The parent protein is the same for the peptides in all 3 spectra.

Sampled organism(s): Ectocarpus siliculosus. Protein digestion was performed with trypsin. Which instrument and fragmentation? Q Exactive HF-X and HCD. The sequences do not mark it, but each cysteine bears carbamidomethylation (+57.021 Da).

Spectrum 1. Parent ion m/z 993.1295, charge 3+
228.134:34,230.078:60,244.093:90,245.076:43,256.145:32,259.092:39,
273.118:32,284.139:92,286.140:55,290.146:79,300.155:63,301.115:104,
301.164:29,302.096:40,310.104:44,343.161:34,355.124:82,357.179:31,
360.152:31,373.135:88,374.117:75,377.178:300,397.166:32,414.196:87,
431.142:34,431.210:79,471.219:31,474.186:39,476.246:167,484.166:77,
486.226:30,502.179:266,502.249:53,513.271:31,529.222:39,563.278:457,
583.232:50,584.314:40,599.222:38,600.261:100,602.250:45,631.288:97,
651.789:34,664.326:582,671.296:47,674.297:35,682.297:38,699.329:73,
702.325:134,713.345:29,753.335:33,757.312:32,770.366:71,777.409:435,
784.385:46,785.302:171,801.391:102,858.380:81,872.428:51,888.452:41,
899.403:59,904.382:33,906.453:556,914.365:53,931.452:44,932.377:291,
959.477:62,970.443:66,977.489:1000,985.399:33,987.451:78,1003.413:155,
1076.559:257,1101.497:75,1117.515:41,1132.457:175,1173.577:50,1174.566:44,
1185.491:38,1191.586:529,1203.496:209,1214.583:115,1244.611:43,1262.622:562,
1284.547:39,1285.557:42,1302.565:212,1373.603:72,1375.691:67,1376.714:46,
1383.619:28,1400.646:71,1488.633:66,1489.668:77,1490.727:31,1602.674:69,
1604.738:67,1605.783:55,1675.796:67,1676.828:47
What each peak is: y(2) +DR 290.146, y(3) +S 377.178, y(4) +V 476.246, y(5) +S 563.278, y(6) +T 664.326, y(7) +L 777.409, y(8) +E 906.453, y(9) +A 977.489, y(10) +V 1076.559, y(11) +D 1191.586, y(12) +A 1262.622, b(3) +AGD 244.093, b(4) +E 373.135, b(5) +E 502.179, b(7) +PW 785.302, b(8) +F 932.377, b(9) +A 1003.413, b(10) +E 1132.457, b(11) +A 1203.496, b(12) +V 1302.565, b(13) +A 1373.603, b(14) +D 1488.633, b(15) +N 1602.674, y(2)-NH3 273.118, y(3)-NH3 360.152, y(9)-H2O 959.477, y(11)-H2O 1173.577, y(11)-NH3 1174.566, y(12)-H2O 1244.611, b(4)-H2O 355.124, b(5)-H2O 484.166, b(8)-H2O 914.365, b(9)-H2O 985.399, b(11)-H2O 1185.491, b(12)-H2O 1284.547, a(5) 474.186, a(7) 757.312, a(8) 904.382, precursor-NH3³⁺ 987.451, internal NL 228.134, internal DN 230.078, internal DE 245.076, internal PW-CO 256.145, internal EE 259.092, internal PW 284.139, internal VAD 286.140, internal EAV 300.155, internal ADN 301.115, internal GDE 302.096, internal DNL 343.161, internal AVAD 357.179, internal DEE 374.117, internal ADNL 414.196, internal GDEE 431.142, internal PWF 431.210, internal PWFAE 631.288, internal PWFAEA 702.325, b(12)-H2O 13C 1285.557
Rank 1: AGDEEPWFAEAVADNLADVAELTSVSDR [0.99]

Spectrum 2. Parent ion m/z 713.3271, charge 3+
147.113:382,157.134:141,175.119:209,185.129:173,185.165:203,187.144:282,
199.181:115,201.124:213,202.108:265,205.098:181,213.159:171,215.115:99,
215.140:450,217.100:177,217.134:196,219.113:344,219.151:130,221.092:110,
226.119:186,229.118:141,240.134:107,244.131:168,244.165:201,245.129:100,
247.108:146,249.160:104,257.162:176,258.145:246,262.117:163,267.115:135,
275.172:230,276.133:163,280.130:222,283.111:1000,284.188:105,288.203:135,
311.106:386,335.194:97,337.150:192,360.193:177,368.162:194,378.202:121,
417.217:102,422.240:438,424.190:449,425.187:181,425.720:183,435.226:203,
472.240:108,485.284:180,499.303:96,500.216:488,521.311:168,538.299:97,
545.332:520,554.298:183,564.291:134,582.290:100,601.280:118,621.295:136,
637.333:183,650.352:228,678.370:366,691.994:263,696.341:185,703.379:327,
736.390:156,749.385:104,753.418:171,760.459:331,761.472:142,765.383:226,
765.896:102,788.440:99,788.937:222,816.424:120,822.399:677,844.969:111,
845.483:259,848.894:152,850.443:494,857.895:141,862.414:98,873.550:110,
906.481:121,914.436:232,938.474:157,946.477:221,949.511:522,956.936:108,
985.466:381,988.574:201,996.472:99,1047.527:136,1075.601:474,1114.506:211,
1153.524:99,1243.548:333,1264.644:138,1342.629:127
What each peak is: y(1) +K 147.113, y(2) +Q 275.172, y(3) +F 422.240, y(4) +V 521.311, y(5) +E 650.352, y(6) +D 765.383, y(7) +G 822.399, y(8) +Y 985.466, y(9) +E 1114.506, y(10) +E 1243.548, y(11) +V 1342.629, y(14)²⁺ +Q[Deamidated]DK 857.895, y(15)²⁺ +I 914.436, b(2) +M[Oxidation]Y 311.106, b(3) +I 424.190, y(2)-H2O 257.162, y(2)-NH3 258.145, y(14)-H2O²⁺ 848.894, b(2)-CH4SO 247.108, b(3)-CH4SO 360.193, a(2) 283.111, precursor-CH4SO³⁺ 691.994, internal Q[Deamidated]DKV 472.240
Rank 1: M[Oxidation]YIQ[Deamidated]DKVEEYGDEVFQK [0.95]

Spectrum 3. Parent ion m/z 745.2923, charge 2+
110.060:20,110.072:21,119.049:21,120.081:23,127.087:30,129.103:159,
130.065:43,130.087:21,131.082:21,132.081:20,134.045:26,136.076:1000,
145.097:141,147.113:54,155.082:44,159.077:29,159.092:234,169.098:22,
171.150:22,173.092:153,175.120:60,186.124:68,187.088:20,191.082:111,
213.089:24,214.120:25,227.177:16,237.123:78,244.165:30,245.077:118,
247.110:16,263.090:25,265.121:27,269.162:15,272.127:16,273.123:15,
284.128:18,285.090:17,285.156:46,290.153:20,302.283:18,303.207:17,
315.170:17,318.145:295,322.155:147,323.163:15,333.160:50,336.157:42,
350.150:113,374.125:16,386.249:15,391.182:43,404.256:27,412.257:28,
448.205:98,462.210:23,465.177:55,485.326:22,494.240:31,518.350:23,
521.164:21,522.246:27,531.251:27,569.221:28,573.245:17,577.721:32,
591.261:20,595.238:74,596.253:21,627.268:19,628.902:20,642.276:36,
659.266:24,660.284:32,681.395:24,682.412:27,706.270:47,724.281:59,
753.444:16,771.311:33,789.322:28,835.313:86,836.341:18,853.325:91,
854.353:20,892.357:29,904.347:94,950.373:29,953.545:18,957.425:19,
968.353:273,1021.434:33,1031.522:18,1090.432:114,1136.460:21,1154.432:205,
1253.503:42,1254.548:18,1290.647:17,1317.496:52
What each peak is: y(1) +D 134.045, y(2) +E 263.090, y(3) +K 391.182, y(4) +G 448.205, y(5) +M[Oxidation] 595.238, y(6) +E 724.281, y(7) +E 853.325, y(8) +D 968.353, y(9) +W 1154.432, y(9)²⁺ 577.721, y(10) +Y 1317.496, b(2) +AT 173.092, b(3) +Y 336.157, y(2)-H2O 245.077, y(6)-CH4SO 660.284, y(6)-H2O 706.270, y(7)-CH4SO 789.322, y(7)-H2O 835.313, y(9)-CH4SO 1090.432, y(10)-CH4SO 1253.503, b(2)-H2O 155.082, b(3)-H2O 318.145, a(2) 145.097, internal GK 186.124, internal TY-CO 237.123, internal TY-H2O 247.110, internal TY 265.121, internal YW-CO 322.155, internal M[Oxidation]GK 333.160, internal YW 350.150, internal YWD 465.177, immonium Y 136.076, immonium W 159.092
Rank 1: ATYWDEEM[Oxidation]GKED [0.99]

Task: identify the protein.
ferredoxin--NADP(+) reductase (Esi_0112_0005, D8LCX8).

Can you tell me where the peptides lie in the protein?
AGDEEPWFAEAVADNLADVAELTSVSDR (45-72), ATYWDEEMGKED (184-195), MYIQDKVEEYGDEVFQK (317-333).

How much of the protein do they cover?
14% coverage, from 57 of 414 residues.